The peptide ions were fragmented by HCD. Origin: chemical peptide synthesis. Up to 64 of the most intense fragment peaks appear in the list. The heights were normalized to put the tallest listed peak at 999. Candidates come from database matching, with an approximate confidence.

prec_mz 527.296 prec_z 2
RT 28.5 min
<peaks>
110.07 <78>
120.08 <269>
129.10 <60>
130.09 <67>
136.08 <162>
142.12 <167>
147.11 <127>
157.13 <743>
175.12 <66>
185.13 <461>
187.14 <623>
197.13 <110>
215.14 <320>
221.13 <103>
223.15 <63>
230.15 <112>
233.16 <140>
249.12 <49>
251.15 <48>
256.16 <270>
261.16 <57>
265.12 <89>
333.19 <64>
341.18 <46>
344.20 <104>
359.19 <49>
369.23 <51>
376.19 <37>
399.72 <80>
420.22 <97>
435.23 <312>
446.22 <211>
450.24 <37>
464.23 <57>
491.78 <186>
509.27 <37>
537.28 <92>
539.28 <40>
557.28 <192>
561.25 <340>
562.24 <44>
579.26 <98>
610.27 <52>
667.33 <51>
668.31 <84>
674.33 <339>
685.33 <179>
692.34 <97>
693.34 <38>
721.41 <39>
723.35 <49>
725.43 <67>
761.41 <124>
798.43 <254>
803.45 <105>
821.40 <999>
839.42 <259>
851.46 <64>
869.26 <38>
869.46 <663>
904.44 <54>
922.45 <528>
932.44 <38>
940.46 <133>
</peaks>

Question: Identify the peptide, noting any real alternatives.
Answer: ALALQHSWK, probability 99%

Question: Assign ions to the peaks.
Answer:
m/z 110.07: imm H
m/z 129.10: y1-H2O
m/z 130.09: y1-NH3
m/z 147.11: y1
m/z 157.13: a2
m/z 185.13: b2
m/z 256.16: b3
m/z 333.19: y2
m/z 399.72: y6++
m/z 420.22: y3
m/z 435.23: y7++
m/z 450.24: int ALQH
m/z 491.78: y8++
m/z 539.28: y4-H2O
m/z 557.28: y4
m/z 667.33: y5-H2O
m/z 668.31: y5-NH3
m/z 685.33: y5
m/z 798.43: y6
m/z 851.46: y7-H2O
m/z 869.46: y7

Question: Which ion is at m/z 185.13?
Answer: The ion b2 gives the peak at m/z 185.13; it corresponds to the first 2 residues (AL), charge 1+.

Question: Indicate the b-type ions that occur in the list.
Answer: b2 and b3.